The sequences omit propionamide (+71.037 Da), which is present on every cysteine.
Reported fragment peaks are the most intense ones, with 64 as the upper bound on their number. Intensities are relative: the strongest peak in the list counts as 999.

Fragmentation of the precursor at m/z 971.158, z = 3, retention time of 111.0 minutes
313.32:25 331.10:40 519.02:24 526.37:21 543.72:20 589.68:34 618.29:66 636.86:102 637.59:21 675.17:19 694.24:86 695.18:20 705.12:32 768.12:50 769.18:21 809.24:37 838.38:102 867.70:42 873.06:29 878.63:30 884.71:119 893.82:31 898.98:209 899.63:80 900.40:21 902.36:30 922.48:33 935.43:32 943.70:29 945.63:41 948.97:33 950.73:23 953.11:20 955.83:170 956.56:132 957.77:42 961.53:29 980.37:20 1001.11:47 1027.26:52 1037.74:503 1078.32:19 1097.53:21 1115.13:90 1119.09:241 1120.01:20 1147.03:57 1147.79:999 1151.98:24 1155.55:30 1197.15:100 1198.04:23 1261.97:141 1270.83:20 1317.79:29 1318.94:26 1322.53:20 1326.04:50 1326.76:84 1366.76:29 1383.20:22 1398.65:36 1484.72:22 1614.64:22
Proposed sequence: FIEEVGYYNPCVEPAELKLDAEAIK
How sure: very strong, 99%
Theoretical neutral mass: 2910.4361 Da | Organism: Eubacterium maltosivorans | Order not shown by the fragments: F1-I2, P10-C11, V12-E13, P14-E16, L17-E22, I24-K25
Peak annotations:
313.32 25 none
331.10 40 y3
519.02 24 b4
526.37 21 none
543.72 20 none
589.68 34 none
618.29 66 b5
636.86 102 none
637.59 21 none
675.17 19 b6
694.24 86 b11^2+
695.18 20 none
705.12 32 none
768.12 50 none
769.18 21 none
809.24 37 none
838.38 102 b7
867.70 42 none
873.06 29 none
878.63 30 none
884.71 119 y23^3+
893.82 31 none
898.98 209 y16^2+
899.63 80 none
900.40 21 none
902.36 30 none
922.48 33 none
935.43 32 none
943.70 29 none
945.63 41 none
948.97 33 none
950.73 23 none
953.11 20 none
955.83 170 y17^2+
956.56 132 b16^2+
957.77 42 none
961.53 29 none
980.37 20 none
1001.11 47 none
1027.26 52 none
1037.74 503 y18^2+
1078.32 19 none
1097.53 21 b9-18
1115.13 90 b9
1119.09 241 y19^2+
1120.01 20 none
1147.03 57 none
1147.79 999 y20^2+
1151.98 24 none
1155.55 30 none
1197.15 100 y21^2+
1198.04 23 none
1261.97 141 y22^2+
1270.83 20 none
1317.79 29 none
1318.94 26 none
1322.53 20 none
1326.04 50 y23^2+
1326.76 84 b23^2+
1366.76 29 none
1383.20 22 none
1398.65 36 none
1484.72 22 none
1614.64 22 b13

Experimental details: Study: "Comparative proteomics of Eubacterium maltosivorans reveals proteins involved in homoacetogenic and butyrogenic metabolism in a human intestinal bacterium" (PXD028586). In terms of species, the sample is from Eubacterium maltosivorans. Sample details: material: cells; time: late exponential phase. Digestion of the proteins employed trypsin. Acquired on LTQ Orbitrap with CID. Fragment m/z values are accurate only to about 0.5.